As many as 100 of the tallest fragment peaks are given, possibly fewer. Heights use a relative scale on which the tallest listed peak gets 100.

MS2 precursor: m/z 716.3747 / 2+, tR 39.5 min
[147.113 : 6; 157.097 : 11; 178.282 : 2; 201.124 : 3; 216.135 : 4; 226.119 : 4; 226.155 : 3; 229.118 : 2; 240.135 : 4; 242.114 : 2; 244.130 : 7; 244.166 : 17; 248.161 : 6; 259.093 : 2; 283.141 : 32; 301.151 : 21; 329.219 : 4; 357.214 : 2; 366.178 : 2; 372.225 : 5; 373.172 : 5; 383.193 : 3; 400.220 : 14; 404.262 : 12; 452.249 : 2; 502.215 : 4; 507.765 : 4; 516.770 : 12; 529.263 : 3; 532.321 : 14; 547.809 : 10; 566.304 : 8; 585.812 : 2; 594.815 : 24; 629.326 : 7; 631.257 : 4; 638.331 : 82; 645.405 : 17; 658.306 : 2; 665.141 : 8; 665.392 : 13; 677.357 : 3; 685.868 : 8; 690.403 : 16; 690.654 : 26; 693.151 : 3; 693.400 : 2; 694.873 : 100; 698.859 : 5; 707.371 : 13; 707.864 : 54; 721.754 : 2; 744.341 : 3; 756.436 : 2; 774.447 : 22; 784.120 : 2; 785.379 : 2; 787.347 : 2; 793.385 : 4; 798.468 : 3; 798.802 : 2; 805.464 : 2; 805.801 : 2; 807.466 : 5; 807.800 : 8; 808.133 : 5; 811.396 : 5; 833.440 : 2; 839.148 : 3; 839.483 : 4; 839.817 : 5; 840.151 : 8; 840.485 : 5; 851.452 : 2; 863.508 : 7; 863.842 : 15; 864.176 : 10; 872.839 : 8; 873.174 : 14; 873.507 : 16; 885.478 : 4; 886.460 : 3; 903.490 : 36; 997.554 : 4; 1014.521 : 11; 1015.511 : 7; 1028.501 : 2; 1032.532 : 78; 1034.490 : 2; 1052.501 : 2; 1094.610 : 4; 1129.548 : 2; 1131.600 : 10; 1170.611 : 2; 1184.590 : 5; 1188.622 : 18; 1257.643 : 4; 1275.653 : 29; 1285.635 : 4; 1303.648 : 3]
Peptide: [+43.0058]-LSGVEEELQRTK - fair, 80%; else anything else - speculative, 20%
Neutral mass: 1430.735 Da
Peak assignments:
147.11	y1+
248.16	y2+
404.26	y3+
532.32	y4+
645.41	y5+
774.45	y6+
903.49	y7+
452.25	y7++
1032.53	y8+
516.77	y8++
1131.60	y9+
566.30	y9++
1188.62	y10+
594.82	y10++
1275.65	y11+
638.33	y11++
157.10	b1+
244.13	b2+
301.15	b3+
400.22	b4+
529.26	b5+
658.31	b6+
787.35	b7+
1184.59	b10+
1285.64	b11+
756.44	y6-H2O+
885.48	y7-H2O+
886.46	y7-NH3+
1014.52	y8-H2O+
1015.51	y8-NH3+
507.77	y8-H2O++
1170.61	y10-H2O+
585.81	y10-H2O++
1257.64	y11-H2O+
629.33	y11-H2O++
226.12	b2-H2O+
283.14	b3-H2O+
216.14	a2+
372.23	a4+
707.37	precursor-H2O++
707.86	precursor-NH3++
201.12	int. VE-CO
229.12	int. VE
259.09	int. EE
373.17	int. SGVE

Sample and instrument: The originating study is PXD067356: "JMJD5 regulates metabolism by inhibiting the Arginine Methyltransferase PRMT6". The study's record names Homo sapiens and Mus musculus. Conditions of this sample: genotype: JMJD5 wild type. Proteins were cut into peptides with trypsin. Which instrument and fragmentation? Orbitrap Fusion Lumos and HCD.